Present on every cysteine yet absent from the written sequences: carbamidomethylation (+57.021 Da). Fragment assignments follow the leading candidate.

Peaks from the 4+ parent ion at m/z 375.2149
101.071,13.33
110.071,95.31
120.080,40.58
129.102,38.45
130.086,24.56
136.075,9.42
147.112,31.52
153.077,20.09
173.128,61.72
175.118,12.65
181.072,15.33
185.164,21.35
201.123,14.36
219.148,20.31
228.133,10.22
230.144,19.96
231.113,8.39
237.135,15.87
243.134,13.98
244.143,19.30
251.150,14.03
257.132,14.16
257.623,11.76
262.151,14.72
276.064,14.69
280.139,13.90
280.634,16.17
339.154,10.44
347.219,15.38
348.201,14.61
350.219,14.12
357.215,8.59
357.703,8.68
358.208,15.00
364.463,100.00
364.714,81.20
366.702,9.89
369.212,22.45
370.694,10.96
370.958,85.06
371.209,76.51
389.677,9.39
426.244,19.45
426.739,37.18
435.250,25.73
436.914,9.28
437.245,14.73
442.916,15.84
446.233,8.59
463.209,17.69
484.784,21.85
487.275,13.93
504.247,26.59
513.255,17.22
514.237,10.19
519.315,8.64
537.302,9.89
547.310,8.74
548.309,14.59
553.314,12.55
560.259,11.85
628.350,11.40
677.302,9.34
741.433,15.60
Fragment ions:
ion	m/z
y_1	147.112
y_3	358.208
y_5	628.350
y_6	741.433
y_7++	435.250
y_8++	484.784
y_9++	553.314
y_9+++	369.212
b_1	181.072
b_2	280.139
y_1-H2O	129.102
y_1-NH3	130.086
b_6-NH3++	370.694
a_1	153.077
parent-NH3++++	370.958
int(VLH)	350.219
Q immonium	101.071
H immonium	110.071
parent-NH3++++ isotope	371.209
Call: (carb)-HVLHVQLNRPNK (99%)
Modifications: carbamylation on the N-terminus; Chemical formula: C65H108N24O17; Share of listed intensity explained: 39%

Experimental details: The sample comes from Homo sapiens. The sample: material: cell line; strain: 59M. Cleavage enzyme: trypsin. The spectra were recorded with HCD fragmentation.